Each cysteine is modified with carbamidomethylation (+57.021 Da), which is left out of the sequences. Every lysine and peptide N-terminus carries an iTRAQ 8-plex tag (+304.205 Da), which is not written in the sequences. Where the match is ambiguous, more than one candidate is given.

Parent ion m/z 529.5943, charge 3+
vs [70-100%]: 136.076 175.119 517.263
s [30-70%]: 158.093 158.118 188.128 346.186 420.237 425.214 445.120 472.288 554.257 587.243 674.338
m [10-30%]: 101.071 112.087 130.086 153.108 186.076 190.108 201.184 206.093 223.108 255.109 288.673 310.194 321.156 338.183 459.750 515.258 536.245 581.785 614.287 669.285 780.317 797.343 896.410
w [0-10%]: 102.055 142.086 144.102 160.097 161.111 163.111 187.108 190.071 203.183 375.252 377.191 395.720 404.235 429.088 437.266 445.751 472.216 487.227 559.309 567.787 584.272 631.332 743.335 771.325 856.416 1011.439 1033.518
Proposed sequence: DRDVQDESYR
P(correct): 0.99
Formula: C58[13C]7H103N20[15N]O25
Calculated monoisotopic mass: 1585.7639 Da
Precursor mass error: -1.8 ppm
Explained intensity: 57%
Protein match: Pseudouridylate synthase 1 homolog (Pus1, Q4KM92)
Peaks accounted for: Imm-Q at 101.07, Imm-E at 102.06, Imm-R-NH3 at 112.09, Imm-Y at 136.08, y1-NH3 at 158.09, y1 at 175.12, b2++ at 288.67, y2-NH3 at 321.16, y2 at 338.18, b3++ at 346.19, b4++ at 395.72, b1 at 420.24, y3 at 425.21, b5++ at 459.75, b6++ at 517.26, y4-H2O at 536.25, y4 at 554.26, b2-NH3 at 559.31, b7++ at 581.79, y9++ at 584.27, y5 at 669.29, b3-NH3 at 674.34, y6-NH3 at 780.32, y6 at 797.34, y7 at 896.41, y8 at 1011.44, b6 at 1033.52

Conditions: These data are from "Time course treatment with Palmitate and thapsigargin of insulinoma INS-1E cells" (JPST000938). Origin (species): Rattus rattus. Proteolysis: trypsin. Which instrument and fragmentation? LTQ Orbitrap Velos and HCD.